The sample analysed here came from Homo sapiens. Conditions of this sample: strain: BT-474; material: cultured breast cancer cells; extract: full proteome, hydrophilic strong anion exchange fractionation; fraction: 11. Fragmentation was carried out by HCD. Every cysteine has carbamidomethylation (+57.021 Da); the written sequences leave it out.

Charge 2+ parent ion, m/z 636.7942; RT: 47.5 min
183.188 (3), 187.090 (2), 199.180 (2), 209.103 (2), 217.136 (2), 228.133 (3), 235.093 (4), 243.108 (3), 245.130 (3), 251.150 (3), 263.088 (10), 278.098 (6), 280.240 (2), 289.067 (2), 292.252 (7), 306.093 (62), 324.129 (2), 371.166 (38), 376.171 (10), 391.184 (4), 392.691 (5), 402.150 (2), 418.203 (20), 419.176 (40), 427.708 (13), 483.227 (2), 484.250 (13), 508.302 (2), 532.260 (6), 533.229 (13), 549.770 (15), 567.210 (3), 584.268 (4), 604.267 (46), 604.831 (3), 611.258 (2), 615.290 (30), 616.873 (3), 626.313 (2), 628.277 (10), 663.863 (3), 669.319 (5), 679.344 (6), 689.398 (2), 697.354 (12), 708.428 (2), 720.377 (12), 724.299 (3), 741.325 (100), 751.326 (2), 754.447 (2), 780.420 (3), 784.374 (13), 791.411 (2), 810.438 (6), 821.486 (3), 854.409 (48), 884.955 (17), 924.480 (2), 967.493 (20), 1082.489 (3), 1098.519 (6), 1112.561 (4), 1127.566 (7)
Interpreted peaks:
418.203  y3
533.229  y4
604.267  y5
741.325  y6
371.166  y6^2+
854.409  y7
427.708  y7^2+
967.493  y8
484.250  y8^2+
549.770  y9^2+
306.093  b2
419.176  b3
532.260  b4
669.319  b5
724.299  y6-17
278.098  a2
391.184  a3
628.277  precursor-17^2+
209.103  internal HA
217.136  internal ML-28
245.130  internal ML
251.150  internal IH
324.129  internal HAD
Top candidate: [Carbamyl]-MMLIHADQDR, almost certain
Mods: carbamylation on the N-terminus
Chemical formula: C51H85N17O17S2
Calculated monoisotopic mass: 1271.5751 Da
Precursor mass error: -1.0 ppm
Bonds covered: 7 of 9
Measured neutral mass: 1271.574 Da